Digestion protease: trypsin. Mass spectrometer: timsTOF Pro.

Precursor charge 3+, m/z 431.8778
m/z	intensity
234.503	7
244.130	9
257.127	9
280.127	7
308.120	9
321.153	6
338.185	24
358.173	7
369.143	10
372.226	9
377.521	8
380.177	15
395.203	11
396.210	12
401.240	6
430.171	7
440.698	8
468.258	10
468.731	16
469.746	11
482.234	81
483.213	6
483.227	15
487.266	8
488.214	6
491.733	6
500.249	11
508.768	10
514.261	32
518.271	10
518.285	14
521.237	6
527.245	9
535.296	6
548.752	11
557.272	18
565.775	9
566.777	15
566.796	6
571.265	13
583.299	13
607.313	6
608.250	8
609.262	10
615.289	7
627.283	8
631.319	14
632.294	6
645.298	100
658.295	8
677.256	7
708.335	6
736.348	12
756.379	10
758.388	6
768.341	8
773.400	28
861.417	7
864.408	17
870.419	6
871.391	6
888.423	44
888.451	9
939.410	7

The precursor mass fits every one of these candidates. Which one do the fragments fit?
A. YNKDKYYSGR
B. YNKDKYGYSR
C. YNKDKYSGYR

C, which is YNKDKYSGYR.

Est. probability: 99%
Annotation: {"244.130": "int KD", "321.153": "y2-NH3", "338.185": "y2", "358.173": "int NKD", "372.226": "int KDK", "395.203": "y3", "482.234": "y4", "500.249": "y8-NH3^2+", "508.768": "y8^2+", "521.237": "b4", "557.272": "y9-NH3^2+", "565.775": "y9^2+", "627.283": "y5-H2O", "631.319": "b5-H2O", "632.294": "b5-NH3", "645.298": "y5", "756.379": "y6-NH3", "773.400": "y6", "870.419": "y7-H2O", "871.391": "y7-NH3", "888.423": "y7", "939.410": "b8-NH3"}